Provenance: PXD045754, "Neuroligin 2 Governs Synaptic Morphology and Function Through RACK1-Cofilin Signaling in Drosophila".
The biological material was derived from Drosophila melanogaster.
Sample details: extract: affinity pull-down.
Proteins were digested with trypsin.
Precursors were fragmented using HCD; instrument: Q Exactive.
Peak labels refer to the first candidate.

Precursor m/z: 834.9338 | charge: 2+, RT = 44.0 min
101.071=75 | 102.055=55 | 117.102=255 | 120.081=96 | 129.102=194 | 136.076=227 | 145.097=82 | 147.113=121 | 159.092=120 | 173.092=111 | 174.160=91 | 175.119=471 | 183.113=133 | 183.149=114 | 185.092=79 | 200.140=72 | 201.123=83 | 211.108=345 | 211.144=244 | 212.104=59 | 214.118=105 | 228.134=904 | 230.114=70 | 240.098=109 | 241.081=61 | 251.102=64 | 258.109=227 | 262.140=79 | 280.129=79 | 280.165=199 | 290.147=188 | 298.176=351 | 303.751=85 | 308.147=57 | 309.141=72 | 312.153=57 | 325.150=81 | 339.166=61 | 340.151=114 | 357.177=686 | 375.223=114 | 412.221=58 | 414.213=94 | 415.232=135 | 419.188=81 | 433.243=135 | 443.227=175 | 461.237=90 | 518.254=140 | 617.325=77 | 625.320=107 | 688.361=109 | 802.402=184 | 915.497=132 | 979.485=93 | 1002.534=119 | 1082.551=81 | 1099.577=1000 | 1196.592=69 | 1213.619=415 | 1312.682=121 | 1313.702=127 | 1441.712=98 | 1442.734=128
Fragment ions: y1 +R (175.119), y2 +D (290.147), y3 +E (419.188), y4 +V (518.254), y5 +V (617.325), y6 +A (688.361), y7 +N (802.402), y8 +L (915.497), y9 +S (1002.534), y10 +P (1099.577), y11 +N (1213.619), y12 +V (1312.682), y13 +E (1441.712), b2 +VQ (228.134), b3 +E (357.177), y10-NH3 (1082.551), y11-NH3 (1196.592), b2-NH3 (211.108), b3-H2O (339.166), b3-NH3 (340.151), a2 (200.140), internal SL-H2O (183.113), internal PS (185.092), internal SL (201.123), internal NP (212.104), internal VN (214.118), internal QE-CO (230.114), internal QE-H2O (240.098), internal QE (258.109), internal PSL-H2O (280.165), internal PSL (298.176), internal NPSL (412.221), Imm-Q (101.071), Imm-E (102.055)
Top candidate: VQEVNPSLNAVVEDR
Probability correct: 0.99
Error: +3.1 ppm
Matched intensity: 67%
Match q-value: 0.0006